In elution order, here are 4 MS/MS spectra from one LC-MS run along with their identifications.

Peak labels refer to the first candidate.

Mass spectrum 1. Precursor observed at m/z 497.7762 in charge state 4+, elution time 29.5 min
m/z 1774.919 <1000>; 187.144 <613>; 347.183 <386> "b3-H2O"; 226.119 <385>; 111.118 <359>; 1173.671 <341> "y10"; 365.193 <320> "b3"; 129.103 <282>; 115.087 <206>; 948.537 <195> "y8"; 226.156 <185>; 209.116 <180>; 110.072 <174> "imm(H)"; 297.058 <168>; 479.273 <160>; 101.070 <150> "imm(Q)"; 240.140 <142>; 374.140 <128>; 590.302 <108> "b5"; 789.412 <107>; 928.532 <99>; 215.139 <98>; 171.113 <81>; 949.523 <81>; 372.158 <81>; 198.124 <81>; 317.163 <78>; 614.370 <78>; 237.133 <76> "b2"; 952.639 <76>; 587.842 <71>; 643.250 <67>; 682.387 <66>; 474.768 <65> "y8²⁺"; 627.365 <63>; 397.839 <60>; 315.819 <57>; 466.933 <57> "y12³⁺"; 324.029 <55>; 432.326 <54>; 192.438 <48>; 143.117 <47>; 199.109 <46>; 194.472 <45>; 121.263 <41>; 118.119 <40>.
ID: HVQPQPQPKPQVQLHVQ
Assignment confidence: 90%
Protein's organism: Homo sapiens
Stretches of unproven order: H1-V2, P4-Q5, P6-Q7, P8-K9, P10-Q17

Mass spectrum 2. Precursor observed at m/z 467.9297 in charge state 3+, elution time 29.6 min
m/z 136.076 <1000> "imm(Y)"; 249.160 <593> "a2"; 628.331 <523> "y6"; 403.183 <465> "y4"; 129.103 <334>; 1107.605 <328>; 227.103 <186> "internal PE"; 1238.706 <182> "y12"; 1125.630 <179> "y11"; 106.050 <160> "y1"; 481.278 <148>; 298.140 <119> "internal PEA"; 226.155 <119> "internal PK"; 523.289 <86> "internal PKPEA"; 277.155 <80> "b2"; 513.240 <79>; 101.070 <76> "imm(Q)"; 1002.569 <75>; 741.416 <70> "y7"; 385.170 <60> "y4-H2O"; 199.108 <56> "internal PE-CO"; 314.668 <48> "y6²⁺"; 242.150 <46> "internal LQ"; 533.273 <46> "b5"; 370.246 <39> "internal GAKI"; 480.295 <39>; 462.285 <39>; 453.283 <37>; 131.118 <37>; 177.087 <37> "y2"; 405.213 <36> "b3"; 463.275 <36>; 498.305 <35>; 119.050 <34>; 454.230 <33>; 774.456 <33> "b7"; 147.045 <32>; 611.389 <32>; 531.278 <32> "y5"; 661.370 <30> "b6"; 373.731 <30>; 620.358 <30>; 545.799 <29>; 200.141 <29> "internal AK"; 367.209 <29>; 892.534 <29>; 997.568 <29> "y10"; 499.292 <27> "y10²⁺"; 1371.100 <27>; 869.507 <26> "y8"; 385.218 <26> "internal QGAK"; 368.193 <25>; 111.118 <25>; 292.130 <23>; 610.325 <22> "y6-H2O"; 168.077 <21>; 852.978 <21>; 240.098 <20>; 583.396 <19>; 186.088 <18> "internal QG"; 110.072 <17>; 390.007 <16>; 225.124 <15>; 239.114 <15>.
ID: YLQGAKIPKPEAS
Assignment confidence: 99%
Protein's organism: Homo sapiens
Stretches of unproven order: G4-A5, P10-E11

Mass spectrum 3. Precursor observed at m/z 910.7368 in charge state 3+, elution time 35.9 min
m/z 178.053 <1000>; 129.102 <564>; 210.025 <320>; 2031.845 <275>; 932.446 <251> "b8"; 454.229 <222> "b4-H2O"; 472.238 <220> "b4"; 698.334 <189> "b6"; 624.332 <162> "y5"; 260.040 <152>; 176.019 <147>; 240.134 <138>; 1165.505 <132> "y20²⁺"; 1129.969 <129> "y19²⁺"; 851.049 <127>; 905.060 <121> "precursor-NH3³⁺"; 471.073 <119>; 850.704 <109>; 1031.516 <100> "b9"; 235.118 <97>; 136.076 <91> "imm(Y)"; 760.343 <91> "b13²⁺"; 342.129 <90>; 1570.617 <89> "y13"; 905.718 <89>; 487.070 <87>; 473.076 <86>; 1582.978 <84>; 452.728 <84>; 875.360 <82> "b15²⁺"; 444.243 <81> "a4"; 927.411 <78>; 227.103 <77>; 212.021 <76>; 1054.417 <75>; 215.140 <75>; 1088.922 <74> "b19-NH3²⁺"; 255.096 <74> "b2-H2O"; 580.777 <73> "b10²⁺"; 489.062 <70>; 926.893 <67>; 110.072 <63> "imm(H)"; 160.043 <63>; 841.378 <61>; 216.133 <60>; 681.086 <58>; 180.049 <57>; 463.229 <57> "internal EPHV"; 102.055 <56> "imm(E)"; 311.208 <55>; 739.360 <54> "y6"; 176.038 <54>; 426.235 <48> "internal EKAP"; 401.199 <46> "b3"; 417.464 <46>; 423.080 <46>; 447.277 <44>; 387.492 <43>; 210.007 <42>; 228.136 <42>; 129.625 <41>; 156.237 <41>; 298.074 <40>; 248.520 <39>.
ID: [Acetyl]-TEKAPEPHVEEDDDDELDSKLNY
Assignment confidence: 90%
Protein's organism: Homo sapiens
Stretches of unproven order: T1-K3, P5-E6, P7-H8, E11-D13, E16-L17, S19-Y23

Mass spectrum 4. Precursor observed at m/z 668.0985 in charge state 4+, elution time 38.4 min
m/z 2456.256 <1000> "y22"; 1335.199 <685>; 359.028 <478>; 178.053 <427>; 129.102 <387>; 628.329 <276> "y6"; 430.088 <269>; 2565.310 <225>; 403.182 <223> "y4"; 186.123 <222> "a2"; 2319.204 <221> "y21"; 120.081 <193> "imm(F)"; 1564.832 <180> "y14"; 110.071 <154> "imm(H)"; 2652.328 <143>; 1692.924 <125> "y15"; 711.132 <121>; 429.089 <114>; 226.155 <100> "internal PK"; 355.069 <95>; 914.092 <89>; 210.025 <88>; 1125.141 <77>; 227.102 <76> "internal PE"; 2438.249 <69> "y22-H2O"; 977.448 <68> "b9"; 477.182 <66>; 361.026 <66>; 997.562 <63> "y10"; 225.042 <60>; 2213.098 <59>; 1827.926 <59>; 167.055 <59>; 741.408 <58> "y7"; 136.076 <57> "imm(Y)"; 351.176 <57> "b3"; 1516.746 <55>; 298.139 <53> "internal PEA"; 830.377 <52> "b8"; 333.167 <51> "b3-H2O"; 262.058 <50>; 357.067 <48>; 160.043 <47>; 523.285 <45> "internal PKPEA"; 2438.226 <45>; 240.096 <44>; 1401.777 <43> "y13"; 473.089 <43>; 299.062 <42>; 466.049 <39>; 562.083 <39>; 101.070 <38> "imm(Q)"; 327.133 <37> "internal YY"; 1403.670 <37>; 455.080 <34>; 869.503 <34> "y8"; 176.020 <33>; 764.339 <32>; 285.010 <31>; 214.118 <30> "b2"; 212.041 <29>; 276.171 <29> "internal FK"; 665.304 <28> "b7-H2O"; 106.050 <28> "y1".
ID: NVHSGSTFFKYYLQGAKIPKPEAS
Assignment confidence: 99%
Protein's organism: Homo sapiens
Stretches of unproven order: N1-V2, S4-F8, Y12-Q14, G15-A16, P19-K20, P21-A23

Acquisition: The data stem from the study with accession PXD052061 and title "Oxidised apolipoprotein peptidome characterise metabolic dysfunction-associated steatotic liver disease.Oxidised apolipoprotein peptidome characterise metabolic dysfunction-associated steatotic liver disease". The sample was prepared from Homo sapiens. Recorded for this sample: material: serum. A protease was not used on the sample before the peptides were measured. The data come from Q Exactive.